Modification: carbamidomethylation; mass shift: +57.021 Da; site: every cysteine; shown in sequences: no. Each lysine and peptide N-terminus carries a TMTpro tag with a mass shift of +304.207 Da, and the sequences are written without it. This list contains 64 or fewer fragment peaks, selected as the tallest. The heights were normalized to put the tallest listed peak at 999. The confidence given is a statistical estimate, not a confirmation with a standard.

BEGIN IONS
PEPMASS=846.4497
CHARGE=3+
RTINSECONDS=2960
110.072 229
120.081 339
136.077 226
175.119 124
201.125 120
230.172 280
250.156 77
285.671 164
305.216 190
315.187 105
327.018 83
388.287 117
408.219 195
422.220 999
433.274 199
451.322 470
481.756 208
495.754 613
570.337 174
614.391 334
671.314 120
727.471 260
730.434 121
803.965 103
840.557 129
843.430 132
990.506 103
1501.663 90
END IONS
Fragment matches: y1 +K at 451.322 | y2 +Y at 614.391 | y3 +L at 727.471 | y4 +L at 840.557 | b2 +GA at 433.274 | b3 +H at 570.337 | b3++ at 285.671 | b6 +SGE at 843.430 | b6++ at 422.220 | b7 +F at 990.506 | b7++ at 495.754 | b10++ +MYG at 671.314 | imm H at 110.072 | imm F at 120.081 | imm Y at 136.077 | cleaved tag at 305.216
Candidate: GAHSGEFMYGLENLLYK (confidence 99%)
Calculated monoisotopic mass: 2536.3281 Da | Intensity explained: 74% | Protein's organism: Mus musculus | Order not fixed by the main ion series: G1-A2, S4-E6, M8-G10, L11-N13

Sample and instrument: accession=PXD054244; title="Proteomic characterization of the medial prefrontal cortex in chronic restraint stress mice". The biological source of the sample is Mus musculus. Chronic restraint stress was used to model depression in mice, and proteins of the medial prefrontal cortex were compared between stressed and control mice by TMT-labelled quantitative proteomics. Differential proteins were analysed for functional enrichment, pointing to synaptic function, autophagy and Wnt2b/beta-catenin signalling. Sample details: material: medial prefrontal cortex. Enzyme used for proteolysis: trypsin. Tandem mass spectra were obtained on Orbitrap Fusion Lumos.